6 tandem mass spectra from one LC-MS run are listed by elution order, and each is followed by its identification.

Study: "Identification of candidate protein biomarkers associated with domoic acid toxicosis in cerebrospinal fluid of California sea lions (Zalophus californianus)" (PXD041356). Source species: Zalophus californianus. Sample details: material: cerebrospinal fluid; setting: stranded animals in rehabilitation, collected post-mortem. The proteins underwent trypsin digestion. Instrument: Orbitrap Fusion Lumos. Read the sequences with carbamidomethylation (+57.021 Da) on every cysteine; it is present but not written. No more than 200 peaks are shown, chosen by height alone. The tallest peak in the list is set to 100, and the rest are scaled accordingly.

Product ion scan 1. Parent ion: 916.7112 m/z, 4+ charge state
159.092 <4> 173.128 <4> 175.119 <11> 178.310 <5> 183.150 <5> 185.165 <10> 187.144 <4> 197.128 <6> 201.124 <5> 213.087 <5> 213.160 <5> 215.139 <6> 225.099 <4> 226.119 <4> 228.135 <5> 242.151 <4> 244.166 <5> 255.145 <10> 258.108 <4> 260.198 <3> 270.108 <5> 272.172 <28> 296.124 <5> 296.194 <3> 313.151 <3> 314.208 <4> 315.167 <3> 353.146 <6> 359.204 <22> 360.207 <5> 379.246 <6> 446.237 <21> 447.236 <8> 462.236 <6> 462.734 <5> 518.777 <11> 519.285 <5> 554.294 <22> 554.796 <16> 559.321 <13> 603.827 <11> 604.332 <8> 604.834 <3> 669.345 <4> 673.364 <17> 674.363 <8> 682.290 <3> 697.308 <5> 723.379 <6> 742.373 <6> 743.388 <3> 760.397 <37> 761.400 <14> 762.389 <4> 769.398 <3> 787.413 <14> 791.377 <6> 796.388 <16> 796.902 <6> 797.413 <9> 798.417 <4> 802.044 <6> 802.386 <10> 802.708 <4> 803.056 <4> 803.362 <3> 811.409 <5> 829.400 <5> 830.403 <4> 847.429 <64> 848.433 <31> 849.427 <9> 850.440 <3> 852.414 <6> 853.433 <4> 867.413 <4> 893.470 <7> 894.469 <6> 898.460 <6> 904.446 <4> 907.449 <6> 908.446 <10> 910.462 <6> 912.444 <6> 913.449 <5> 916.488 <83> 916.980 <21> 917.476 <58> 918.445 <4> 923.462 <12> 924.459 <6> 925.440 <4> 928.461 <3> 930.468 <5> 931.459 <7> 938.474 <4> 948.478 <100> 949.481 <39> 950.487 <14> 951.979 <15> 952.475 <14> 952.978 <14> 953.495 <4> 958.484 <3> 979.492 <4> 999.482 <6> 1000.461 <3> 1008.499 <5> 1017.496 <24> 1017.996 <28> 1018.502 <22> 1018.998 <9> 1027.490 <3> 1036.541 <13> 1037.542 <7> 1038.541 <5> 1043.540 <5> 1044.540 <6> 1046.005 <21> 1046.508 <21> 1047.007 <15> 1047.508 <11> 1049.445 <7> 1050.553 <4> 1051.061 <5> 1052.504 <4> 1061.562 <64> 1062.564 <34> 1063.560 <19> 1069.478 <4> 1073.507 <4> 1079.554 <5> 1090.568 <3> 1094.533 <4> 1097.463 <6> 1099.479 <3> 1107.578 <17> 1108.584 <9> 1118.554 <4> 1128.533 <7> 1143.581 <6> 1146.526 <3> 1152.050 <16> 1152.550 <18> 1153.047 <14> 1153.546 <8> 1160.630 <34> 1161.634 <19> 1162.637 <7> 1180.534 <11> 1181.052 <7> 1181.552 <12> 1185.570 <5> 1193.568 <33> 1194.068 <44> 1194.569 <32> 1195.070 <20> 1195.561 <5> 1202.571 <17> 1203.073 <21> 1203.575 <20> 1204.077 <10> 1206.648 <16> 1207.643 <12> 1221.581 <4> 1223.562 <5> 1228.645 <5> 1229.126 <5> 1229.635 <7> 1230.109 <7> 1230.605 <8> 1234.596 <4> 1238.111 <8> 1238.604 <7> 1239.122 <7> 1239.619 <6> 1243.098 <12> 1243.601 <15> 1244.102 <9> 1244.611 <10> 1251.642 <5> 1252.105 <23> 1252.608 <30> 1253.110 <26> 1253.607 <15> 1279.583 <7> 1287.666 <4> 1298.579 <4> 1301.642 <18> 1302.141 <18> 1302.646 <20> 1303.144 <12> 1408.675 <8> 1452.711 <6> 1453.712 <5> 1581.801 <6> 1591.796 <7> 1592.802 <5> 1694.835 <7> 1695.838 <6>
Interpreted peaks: 948.478 [y9]; 847.429 [y8]; 1061.562 [y10]; 1194.068 [b22-H2O^2 iso1]; 949.481 [y9 iso1]; 760.397 [y7]; 1062.564 [y10 iso1]; 1160.630 [y11]; 1193.568 [b22-H2O^2]; 1194.569 [b22-H2O^2 iso2]; 848.433 [y8 iso1]; 1252.608 [b23^2 iso1]; 1017.996 [b18^2 iso1]; 272.172 [y2]; 1253.110 [b23^2 iso2]; 1017.496 [b18^2]; 1252.105 [b23^2]; 554.294 [b10^2]; 359.204 [y3]; 1018.502 [b18^2 iso2]; 446.237 [y4]; 1203.073 [b22^2 iso1]; 1046.508 [b19^2 iso1]; 1046.005 [b19^2]; 1302.646 [b24^2 iso2]; 1195.070 [b22-H2O^2 iso3]; 1203.575 [b22^2 iso2]; 1063.560 [y10 iso2]; 1161.634 [y11 iso1]; 1301.642 [b24^2]; 1152.550 [b21^2 iso1]; 1302.141 [b24^2 iso1]; 673.364 [y6]; 1202.571 [b22^2]; 1107.578 [b10]; 1152.050 [b21^2]; 1206.648 [b11]; 554.796 [b10^2 iso1]; 1253.607 [b23^2 iso3]; 1243.601 [b23-H2O^2 iso1]; 951.979 [b17^2]; 1047.007 [b19^2 iso2]; 1153.047 [b21^2 iso2]; 950.487 [y9 iso2]; 761.400 [y7 iso1]; 952.978 [b17^2 iso2]; 952.475 [b17^2 iso1]; 1036.541 [b9]; 559.321 [y5]; 1243.098 [b23-H2O^2]; 1207.643 [b11 iso1]; 1303.144 [b24^2 iso3]; 923.462 [b8]; 518.777 [b9^2]; 175.119 [y1]; 603.827 [b11^2]; 1047.508 [b19^2 iso3]; 1204.077 [b22^2 iso3]; 255.145 [y2-NH3]; 1244.611 [b23-H2O^2 iso3]; 185.165 [VI-CO internal]; 1244.102 [b23-H2O^2 iso2]; 1108.584 [b10 iso1]; 1018.998 [b18^2 iso3]; 604.332 [b11^2 iso1]; 447.236 [y4 iso1]; 1153.546 [b21^2 iso3]; 674.363 [y6 iso1]; 931.459 [y9-NH3]; 1162.637 [y11 iso2]; 1694.835 [b15]; 1037.542 [b9 iso1]; 791.377 [b14^2]; 907.449 [b16-H2O^2]; 1452.711 [b13]; 462.236 [b8^2]; 802.044 [b22^3]; 723.379 [b6]; 852.414 [b7]; 1044.540 [y10-NH3]; 215.139 [IT internal]; 379.246 [b3]; 197.128 [IT-H2O internal]; 924.459 [b8 iso1]; 1695.838 [b15 iso1]; 1043.540 [y10-H2O]; 201.124 [TV internal]; 930.468 [y9-H2O]; 213.087 [PD internal]; 213.160 [VI internal]; 228.135 [NL internal]; 270.108 [GPD internal]; 1038.541 [b9 iso2]; 1008.499 [b18-H2O^2]; 462.734 [b8^2 iso1]; 360.207 [y3 iso1]; 1453.712 [b13 iso1]; 669.345 [b12^2]; 314.208 [VIT internal]; 258.108 [QE internal]; 1094.533 [b20^2]; 187.144 [IT-CO internal]; 225.099 [HS internal]; 173.128 [TV-CO internal]; 604.834 [b11^2 iso2]; 315.167 [SNL internal]
Ranked matches:
1) KIHSQEEALAVMDELHAMGPDTVVITSSNLSSPR as its M+1 isotope, 0.99

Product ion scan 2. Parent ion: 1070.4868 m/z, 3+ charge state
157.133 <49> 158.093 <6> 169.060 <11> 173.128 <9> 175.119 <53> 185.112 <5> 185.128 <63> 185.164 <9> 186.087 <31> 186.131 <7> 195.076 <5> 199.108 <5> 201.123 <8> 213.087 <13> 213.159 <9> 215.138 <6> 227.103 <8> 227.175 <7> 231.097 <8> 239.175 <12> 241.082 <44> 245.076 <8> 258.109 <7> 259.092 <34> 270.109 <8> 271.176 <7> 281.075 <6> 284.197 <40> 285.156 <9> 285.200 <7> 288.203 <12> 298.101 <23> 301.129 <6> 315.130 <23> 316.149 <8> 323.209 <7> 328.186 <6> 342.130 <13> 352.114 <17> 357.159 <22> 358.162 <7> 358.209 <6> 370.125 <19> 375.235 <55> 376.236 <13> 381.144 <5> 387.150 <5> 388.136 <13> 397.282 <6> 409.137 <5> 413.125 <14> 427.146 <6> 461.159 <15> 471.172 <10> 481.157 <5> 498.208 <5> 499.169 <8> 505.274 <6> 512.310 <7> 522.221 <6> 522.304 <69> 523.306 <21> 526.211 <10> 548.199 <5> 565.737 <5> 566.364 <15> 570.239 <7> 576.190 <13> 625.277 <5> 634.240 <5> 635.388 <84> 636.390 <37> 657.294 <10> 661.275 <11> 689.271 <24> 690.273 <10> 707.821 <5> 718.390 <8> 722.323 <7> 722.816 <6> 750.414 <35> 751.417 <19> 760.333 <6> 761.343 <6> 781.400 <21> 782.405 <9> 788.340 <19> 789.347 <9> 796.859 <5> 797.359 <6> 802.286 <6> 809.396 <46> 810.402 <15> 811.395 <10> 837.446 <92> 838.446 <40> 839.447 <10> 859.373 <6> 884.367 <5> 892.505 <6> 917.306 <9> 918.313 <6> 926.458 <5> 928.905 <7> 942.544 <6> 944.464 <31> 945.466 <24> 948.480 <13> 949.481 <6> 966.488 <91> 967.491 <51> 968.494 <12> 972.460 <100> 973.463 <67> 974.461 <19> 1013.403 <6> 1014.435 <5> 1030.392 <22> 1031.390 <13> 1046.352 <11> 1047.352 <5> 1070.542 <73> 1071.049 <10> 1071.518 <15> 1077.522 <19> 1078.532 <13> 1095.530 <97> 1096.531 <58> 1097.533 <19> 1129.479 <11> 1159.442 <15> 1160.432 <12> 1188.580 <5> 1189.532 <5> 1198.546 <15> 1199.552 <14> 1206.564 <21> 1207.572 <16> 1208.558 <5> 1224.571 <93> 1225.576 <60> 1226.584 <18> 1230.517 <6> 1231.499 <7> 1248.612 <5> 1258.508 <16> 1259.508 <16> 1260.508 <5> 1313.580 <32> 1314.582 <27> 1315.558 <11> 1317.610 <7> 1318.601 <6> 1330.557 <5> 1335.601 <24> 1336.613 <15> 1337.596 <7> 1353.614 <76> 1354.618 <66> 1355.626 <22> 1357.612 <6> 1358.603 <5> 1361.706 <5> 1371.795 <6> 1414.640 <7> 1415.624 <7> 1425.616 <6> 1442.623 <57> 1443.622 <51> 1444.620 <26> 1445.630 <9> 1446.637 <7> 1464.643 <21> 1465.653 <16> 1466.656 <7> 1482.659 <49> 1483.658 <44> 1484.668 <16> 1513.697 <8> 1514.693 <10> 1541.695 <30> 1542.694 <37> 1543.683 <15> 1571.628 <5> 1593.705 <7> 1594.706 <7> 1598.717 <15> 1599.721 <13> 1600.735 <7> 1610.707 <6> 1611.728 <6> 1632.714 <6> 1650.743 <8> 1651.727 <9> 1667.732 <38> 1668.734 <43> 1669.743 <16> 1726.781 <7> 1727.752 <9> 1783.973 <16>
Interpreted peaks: 972.460 [b8]; 1095.530 [y9]; 1224.571 [y10]; 837.446 [y7]; 966.488 [y8]; 635.388 [y5]; 1353.614 [y11]; 522.304 [y4]; 973.463 [b8 iso1]; 1354.618 [y11 iso1]; 185.128 [b2]; 1225.576 [y10 iso1]; 1096.531 [y9 iso1]; 1442.623 [b12]; 375.235 [y3]; 175.119 [y1]; 1443.622 [b12 iso1]; 967.491 [y8 iso1]; 157.133 [a2]; 1482.659 [y12]; 809.396 [b7]; 241.082 [EE-H2O internal]; 1483.658 [y12 iso1]; 1668.734 [y14 iso1]; 838.446 [y7 iso1]; 284.197 [b3]; 1667.732 [y14]; 636.390 [y5 iso1]; 1542.694 [b13 iso1]; 750.414 [y6]; 259.092 [EE internal]; 1313.580 [b11]; 186.087 [GQ internal]; 944.464 [a8]; 1541.695 [b13]; 1314.582 [b11 iso1]; 1444.620 [b12 iso2]; 945.466 [a8 iso1]; 1335.601 [y11-H2O]; 315.130 [GQE internal]; 1355.626 [y11 iso2]; 1464.643 [y12-H2O]; 523.306 [y4 iso1]; 781.400 [a7]; 1206.564 [y10-H2O]; 370.125 [EEE-H2O internal]; 974.461 [b8 iso2]; 751.417 [y6 iso1]; 1097.533 [y9 iso2]; 1077.522 [y9-H2O]; 1226.584 [y10 iso2]; 1207.572 [y10-H2O iso1]; 1484.668 [y12 iso2]; 1669.743 [y14 iso2]; 1465.653 [y12-H2O iso1]; 810.402 [b7 iso1]; 1336.613 [y11-H2O iso1]; 1598.717 [b14]; 461.159 [CHY internal]; 1198.546 [b10]; 413.125 [DCH internal]; 1199.552 [b10 iso1]; 376.236 [y3 iso1]; 1599.721 [b14 iso1]; 1078.532 [y9-H2O iso1]; 576.190 [DCHY internal]; 388.136 [EEE internal]; 948.480 [y8-H2O]; 342.130 [PED internal]; 288.203 [y2]; 968.494 [y8 iso2]; 471.172 [PEDE internal]; 1514.693 [a13 iso1]; 839.447 [y7 iso2]; 526.211 [LDCH internal]; 657.294 [b11^2]; 185.164 [LV-CO internal]; 173.128 [SI-CO internal]; 782.405 [a7 iso1]; 285.156 [VGQ internal]; 213.159 [LV internal]; 1445.630 [b12 iso3]; 227.103 [PE internal]; 231.097 [EE-CO internal]; 316.149 [SDI internal]; 201.123 [SI internal]; 1513.697 [a13]; 245.076 [ED internal]; 512.310 [b5]; 258.109 [QE internal]; 1466.656 [y12-H2O iso2]; 1600.735 [b14 iso2]; 186.131 [b2 iso1]; 1726.781 [b15]; 570.239 [PEDEV internal]; 271.176 [y2-NH3]; 285.200 [b3 iso1]; 328.186 [VLD internal]; 358.209 [y3-NH3]; 158.093 [y1-NH3]; 301.129 [HY internal]; 397.282 [b4]; 797.359 [y13-H2O^2 iso1]; 1610.707 [y13]; 949.481 [y8-H2O iso1]; 505.274 [y4-NH3]; 796.859 [y13-H2O^2]; 387.150 [QEE internal]; 199.108 [PE-CO internal]
Ranked matches:
1) ALVLDCHYPEDEVGQEEEEESDIFSIR as its M+1 isotope, 0.99

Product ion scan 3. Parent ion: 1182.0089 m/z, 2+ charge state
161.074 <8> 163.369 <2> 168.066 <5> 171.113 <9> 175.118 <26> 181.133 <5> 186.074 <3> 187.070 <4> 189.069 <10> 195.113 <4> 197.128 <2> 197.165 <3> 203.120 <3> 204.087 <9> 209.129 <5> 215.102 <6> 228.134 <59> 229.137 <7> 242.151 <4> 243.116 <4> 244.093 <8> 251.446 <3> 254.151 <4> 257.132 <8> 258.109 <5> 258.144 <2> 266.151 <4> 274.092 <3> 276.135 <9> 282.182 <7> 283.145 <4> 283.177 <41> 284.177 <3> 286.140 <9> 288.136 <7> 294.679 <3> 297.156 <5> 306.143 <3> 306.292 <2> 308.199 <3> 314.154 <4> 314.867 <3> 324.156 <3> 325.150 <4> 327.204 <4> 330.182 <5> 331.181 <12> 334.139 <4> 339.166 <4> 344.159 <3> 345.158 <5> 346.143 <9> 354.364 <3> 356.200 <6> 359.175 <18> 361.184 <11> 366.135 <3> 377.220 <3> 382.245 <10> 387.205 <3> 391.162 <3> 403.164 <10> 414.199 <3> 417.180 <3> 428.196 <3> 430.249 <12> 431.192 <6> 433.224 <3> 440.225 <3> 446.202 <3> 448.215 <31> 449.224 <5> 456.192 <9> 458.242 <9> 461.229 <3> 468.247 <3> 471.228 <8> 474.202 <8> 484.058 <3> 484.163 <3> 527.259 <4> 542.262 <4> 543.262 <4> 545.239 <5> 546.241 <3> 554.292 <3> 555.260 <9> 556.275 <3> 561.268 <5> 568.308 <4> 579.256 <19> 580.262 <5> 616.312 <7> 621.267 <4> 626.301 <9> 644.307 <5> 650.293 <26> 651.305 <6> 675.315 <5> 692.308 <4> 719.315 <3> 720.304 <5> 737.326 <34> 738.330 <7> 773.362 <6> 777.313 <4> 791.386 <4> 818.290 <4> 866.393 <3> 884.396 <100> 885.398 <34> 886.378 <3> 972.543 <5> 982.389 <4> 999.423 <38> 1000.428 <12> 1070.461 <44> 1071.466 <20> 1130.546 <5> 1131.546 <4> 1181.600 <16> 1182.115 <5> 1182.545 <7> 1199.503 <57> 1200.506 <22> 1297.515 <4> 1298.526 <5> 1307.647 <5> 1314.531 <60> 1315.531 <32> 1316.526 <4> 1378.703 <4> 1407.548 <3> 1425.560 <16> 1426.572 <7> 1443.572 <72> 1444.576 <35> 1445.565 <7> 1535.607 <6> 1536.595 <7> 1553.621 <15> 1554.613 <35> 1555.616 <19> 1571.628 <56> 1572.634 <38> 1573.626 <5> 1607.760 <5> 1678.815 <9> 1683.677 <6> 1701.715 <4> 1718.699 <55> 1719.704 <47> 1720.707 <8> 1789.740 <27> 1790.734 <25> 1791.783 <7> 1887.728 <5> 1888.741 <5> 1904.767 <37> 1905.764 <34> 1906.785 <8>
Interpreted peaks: 884.396 [y8]; 1443.572 [y13]; 1314.531 [y12]; 228.134 [b3]; 1199.503 [y11]; 1571.628 [y14]; 1718.699 [y15]; 1719.704 [y15 iso1]; 1070.461 [y10]; 1572.634 [y14 iso1]; 999.423 [y9]; 1904.767 [y17]; 1444.576 [y13 iso1]; 1554.613 [y14-NH3]; 737.326 [y7]; 1905.764 [y17 iso1]; 885.398 [y8 iso1]; 1315.531 [y12 iso1]; 448.215 [y4]; 1789.740 [y16]; 650.293 [y6]; 175.118 [y1]; 1790.734 [y16 iso1]; 1200.506 [y11 iso1]; 1071.466 [y10 iso1]; 579.256 [y5]; 1555.616 [y14-NH3 iso1]; 359.175 [b4]; 1425.560 [y13-H2O]; 1553.621 [y14-H2O]; 430.249 [a5]; 331.181 [a4]; 1000.428 [y9 iso1]; 361.184 [y3]; 189.069 [GM internal]; 403.164 [GMVD internal]; 171.113 [b2]; 555.260 [b6-H2O]; 626.301 [b7-H2O]; 286.140 [VDA internal]; 346.143 [MVD internal]; 276.135 [FQ internal]; 458.242 [b5]; 161.074 [GM-CO internal]; 1720.707 [y15 iso2]; 1426.572 [y13-H2O iso1]; 229.137 [b3 iso1]; 288.136 [GMV internal]; 616.312 [a7]; 738.330 [y7 iso1]; 773.362 [b8-H2O]; 215.102 [VD internal]; 431.192 [y4-NH3]; 1573.626 [y14 iso2]; 1887.728 [y17-NH3]; 644.307 [b7]; 580.262 [y5 iso1]; 1888.741 [y17-NH3 iso1]; 720.304 [y7-NH3]; 258.109 [QE internal]; 1298.526 [y12-NH3 iso1]; 334.139 [DAF internal]; 1316.526 [y12 iso2]; 982.389 [y9-NH3]; 777.313 [y14-H2O^2]; 1297.515 [y12-NH3]; 187.070 [DA internal]; 719.315 [y7-H2O]; 344.159 [y3-NH3]; 417.180 [MVDA internal]; 306.143 [FSA internal]
Ranked matches:
1) GLGMVDAFQEDEADFSAMSGER as its M+1 isotope, 0.99

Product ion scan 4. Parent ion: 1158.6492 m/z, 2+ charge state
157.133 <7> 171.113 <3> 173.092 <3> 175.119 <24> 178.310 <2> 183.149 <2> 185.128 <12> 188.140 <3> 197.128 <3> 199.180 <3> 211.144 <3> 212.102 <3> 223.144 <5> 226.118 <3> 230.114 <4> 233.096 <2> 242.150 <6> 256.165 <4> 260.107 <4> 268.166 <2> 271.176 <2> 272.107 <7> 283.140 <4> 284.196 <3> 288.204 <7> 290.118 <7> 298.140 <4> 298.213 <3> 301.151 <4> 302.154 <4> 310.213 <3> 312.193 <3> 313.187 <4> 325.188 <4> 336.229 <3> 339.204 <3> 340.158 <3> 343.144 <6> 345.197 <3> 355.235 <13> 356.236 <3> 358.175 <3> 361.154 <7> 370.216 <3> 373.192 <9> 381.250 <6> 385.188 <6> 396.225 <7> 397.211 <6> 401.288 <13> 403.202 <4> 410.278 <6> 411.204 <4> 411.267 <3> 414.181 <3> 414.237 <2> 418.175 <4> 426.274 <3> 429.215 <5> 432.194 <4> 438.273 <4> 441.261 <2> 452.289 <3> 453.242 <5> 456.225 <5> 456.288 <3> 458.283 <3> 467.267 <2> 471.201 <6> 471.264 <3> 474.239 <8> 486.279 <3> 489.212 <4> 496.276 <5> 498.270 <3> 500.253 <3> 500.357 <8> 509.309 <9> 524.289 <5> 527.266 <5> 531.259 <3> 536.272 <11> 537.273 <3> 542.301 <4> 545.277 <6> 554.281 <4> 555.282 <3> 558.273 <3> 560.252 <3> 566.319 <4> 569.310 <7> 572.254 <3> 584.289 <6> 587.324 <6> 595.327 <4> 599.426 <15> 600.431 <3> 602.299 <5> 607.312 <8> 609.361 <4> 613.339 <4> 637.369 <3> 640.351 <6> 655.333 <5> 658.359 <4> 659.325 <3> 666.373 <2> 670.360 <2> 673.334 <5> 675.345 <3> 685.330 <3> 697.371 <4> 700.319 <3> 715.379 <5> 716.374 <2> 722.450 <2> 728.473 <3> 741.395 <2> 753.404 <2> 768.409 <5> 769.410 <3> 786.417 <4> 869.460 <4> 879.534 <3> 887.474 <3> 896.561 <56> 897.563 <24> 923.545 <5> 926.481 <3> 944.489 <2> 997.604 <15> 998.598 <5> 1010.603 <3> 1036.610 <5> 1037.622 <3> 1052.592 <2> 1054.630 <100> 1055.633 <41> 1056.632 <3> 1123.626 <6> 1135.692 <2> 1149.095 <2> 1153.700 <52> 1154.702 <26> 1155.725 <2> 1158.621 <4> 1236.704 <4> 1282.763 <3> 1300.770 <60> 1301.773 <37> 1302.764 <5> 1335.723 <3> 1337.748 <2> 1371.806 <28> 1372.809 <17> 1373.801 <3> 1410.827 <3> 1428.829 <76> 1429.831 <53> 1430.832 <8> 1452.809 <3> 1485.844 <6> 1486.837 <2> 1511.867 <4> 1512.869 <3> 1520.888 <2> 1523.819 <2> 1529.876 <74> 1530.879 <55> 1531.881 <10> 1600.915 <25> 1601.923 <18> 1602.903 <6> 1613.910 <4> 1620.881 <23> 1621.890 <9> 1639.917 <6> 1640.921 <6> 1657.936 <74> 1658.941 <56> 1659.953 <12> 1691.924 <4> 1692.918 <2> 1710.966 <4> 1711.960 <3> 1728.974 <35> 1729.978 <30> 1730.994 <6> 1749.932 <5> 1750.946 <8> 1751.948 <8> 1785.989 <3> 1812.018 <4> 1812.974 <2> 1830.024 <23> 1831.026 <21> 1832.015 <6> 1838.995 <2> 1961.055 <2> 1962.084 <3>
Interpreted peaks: 1054.630 [y10]; 1428.829 [y14]; 1657.936 [y17]; 1529.876 [y15]; 1300.770 [y12]; 1658.941 [y17 iso1]; 896.561 [y8]; 1530.879 [y15 iso1]; 1429.831 [y14 iso1]; 1153.700 [y11]; 1055.633 [y10 iso1]; 1301.773 [y12 iso1]; 1728.974 [y18]; 1729.978 [y18 iso1]; 1371.806 [y13]; 1154.702 [y11 iso1]; 1600.915 [y16]; 175.119 [y1]; 897.563 [y8 iso1]; 1830.024 [y19]; 1831.026 [y19 iso1]; 1601.923 [y16 iso1]; 1372.809 [y13 iso1]; 599.426 [y5]; 997.604 [y9]; 401.288 [y3]; 355.235 [b4]; 1659.953 [y17 iso2]; 185.128 [b2]; 1531.881 [y15 iso2]; 1430.832 [y14 iso2]; 500.357 [y4]; 157.133 [a2]; 361.154 [GMTA internal]; 569.310 [b6-H2O]; 290.118 [GMT internal]; 288.204 [y2]; 272.107 [GMT-H2O internal]; 1730.994 [y18 iso2]; 397.211 [PAEV internal]; 1639.917 [y17-H2O]; 640.351 [b7-H2O]; 1832.015 [y19 iso2]; 1640.921 [y17-H2O iso1]; 587.324 [b6]; 768.409 [b9-H2O]; 715.379 [b8]; 496.276 [PAEVV internal]; 1036.610 [y10-H2O]; 697.371 [b8-H2O]; 403.202 [IGMT internal]; 298.140 [PAE internal]; 609.361 [PAEVVL internal]; 658.359 [b7]; 786.417 [b9]; 230.114 [TAG internal]; 1710.966 [y18-H2O]; 302.154 [IGM internal]; 301.151 [TAGA internal]; 869.460 [b10-H2O]; 1511.867 [y15-H2O]; 1812.018 [y19-H2O]; 298.213 [b3]; 1282.763 [y12-H2O]; 1056.632 [y10 iso2]; 1711.960 [y18-H2O iso1]; 486.279 [b5]; 173.092 [TA internal]; 887.474 [b10]; 1373.801 [y13 iso2]; 212.102 [TAG-H2O internal]; 1037.622 [y10-H2O iso1]; 926.481 [b11-H2O]; 458.283 [a5]; 1410.827 [y14-H2O]; 728.473 [y6]; 600.431 [y5 iso1]; 769.410 [b9-H2O iso1]; 1512.869 [y15-H2O iso1]; 171.113 [IG internal]; 356.236 [b4 iso1]; 284.196 [LIG internal]; 879.534 [y8-NH3]; 1961.055 [y20]; 233.096 [MT internal]; 1135.692 [y11-H2O]; 1812.974 [y19-NH3]; 271.176 [y2-NH3]; 944.489 [b11]
Ranked matches:
1) ALIGMTAGATGAFVGTPAEVVLIR as its M+1 isotope, 0.99

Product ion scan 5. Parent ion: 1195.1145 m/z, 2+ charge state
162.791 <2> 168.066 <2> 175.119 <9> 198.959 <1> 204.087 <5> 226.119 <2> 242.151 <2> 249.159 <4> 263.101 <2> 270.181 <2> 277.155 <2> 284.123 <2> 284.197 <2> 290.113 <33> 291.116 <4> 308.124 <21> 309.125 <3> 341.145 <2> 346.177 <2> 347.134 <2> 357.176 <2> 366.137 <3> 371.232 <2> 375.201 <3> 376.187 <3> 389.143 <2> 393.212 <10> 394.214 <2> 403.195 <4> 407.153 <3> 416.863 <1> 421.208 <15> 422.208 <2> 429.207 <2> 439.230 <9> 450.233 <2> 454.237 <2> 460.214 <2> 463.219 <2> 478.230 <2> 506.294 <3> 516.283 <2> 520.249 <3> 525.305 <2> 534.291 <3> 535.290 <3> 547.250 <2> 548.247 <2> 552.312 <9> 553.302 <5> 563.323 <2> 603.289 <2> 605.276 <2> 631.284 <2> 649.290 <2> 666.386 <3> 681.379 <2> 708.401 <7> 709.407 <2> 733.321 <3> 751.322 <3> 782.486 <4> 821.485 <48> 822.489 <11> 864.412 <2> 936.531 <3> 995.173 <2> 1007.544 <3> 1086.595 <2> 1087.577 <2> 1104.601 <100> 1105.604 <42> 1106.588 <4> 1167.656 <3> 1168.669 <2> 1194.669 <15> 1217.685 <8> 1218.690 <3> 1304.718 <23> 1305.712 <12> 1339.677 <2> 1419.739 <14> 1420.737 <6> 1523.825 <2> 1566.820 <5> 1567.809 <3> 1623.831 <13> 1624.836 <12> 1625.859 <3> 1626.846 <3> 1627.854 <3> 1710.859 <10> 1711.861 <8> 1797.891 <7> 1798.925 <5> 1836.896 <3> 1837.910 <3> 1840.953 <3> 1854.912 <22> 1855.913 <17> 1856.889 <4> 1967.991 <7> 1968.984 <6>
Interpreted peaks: 1104.601 [y10]; 821.485 [y7]; 1105.604 [y10 iso1]; 290.113 [b3-H2O]; 1304.718 [y12]; 1854.912 [y18]; 308.124 [b3]; 1855.913 [y18 iso1]; 421.208 [b4]; 1419.739 [y13]; 1623.831 [y15]; 1305.712 [y12 iso1]; 1624.836 [y15 iso1]; 822.489 [y7 iso1]; 1710.859 [y16]; 393.212 [a4]; 552.312 [y4]; 439.230 [y3]; 175.119 [y1]; 1711.861 [y16 iso1]; 1217.685 [y11]; 1797.891 [y17]; 708.401 [y6]; 1967.991 [y19]; 1420.737 [y13 iso1]; 1968.984 [y19 iso1]; 1566.820 [y14]; 249.159 [YI-CO internal]; 403.195 [b4-H2O]; 291.116 [b3-H2O iso1]; 1837.910 [y18-NH3]; 1218.690 [y11 iso1]; 309.125 [b3 iso1]; 407.153 [SGFD internal]; 1007.544 [y9]; 535.290 [y4-NH3]; 1836.896 [b19]; 506.294 [a5]; 534.291 [b5]; 284.123 [PAD internal]; 277.155 [YI internal]; 422.208 [b4 iso1]; 270.181 [LGV internal]; 1087.577 [y10-NH3]; 1086.595 [y10-H2O]; 709.407 [y6 iso1]; 357.176 [ADLG internal]; 394.214 [a4 iso1]; 263.101 [FD internal]; 516.283 [b5-H2O]; 463.219 [FDSI internal]; 284.197 [IIG internal]
Ranked matches:
1) GSYIIGSSGFDSIPADLGVIYTR as its M+1 isotope, 0.99

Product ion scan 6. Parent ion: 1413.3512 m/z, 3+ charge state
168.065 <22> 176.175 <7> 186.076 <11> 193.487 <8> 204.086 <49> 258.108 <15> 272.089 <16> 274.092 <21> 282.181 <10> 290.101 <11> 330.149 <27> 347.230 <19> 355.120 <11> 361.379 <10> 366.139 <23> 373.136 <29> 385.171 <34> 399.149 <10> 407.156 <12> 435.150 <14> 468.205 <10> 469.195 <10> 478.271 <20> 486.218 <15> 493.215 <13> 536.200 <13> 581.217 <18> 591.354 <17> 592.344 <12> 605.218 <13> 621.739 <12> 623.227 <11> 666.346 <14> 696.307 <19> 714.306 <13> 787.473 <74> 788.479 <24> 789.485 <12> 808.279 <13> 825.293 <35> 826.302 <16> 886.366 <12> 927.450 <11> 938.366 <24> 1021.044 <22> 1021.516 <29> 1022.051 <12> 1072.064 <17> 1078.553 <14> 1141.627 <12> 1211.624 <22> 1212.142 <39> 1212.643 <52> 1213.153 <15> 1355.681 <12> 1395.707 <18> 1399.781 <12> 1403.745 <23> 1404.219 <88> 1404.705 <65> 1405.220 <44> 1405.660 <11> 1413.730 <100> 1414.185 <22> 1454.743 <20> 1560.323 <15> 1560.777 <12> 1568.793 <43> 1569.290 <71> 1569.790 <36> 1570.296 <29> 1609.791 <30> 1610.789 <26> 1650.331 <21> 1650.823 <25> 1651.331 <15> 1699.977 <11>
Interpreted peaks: 1404.219 [y26^2]; 787.473 [y7]; 1569.290 [y29^2 iso1]; 1212.643 [y22^2 iso1]; 1568.793 [y29^2]; 1212.142 [y22^2]; 1569.790 [y29^2 iso2]; 825.293 [b7]; 385.171 [PGTE internal]; 373.136 [QED internal]; 1570.296 [y29^2 iso3]; 330.149 [PMT internal]; 1650.823 [y30^2 iso1]; 938.366 [b8]; 788.479 [y7 iso1]; 1021.044 [y18^2]; 1650.331 [y30^2]; 478.271 [y4]; 1454.743 [y27^2]; 347.230 [y3]; 1395.707 [y26-NH3^2]; 581.217 [b5]; 591.354 [y5]; 826.302 [b7 iso1]; 272.089 [b3-H2O]; 258.108 [QE internal]; 1213.153 [y22^2 iso2]; 1651.331 [y30^2 iso2]; 486.218 [QEDI internal]; 435.150 [b4-H2O]; 493.215 [YPMT internal]; 808.279 [b7-NH3]; 536.200 [YQED internal]; 789.485 [y7 iso2]; 1355.681 [y25^2]; 290.101 [b3]; 282.181 [PAL internal]
Ranked matches:
1) SDSYQEDIYPMTPGTEPALTPDEWLGGIN[Deamidated]RDPVLMSLK as its M+1 isotope, 0.90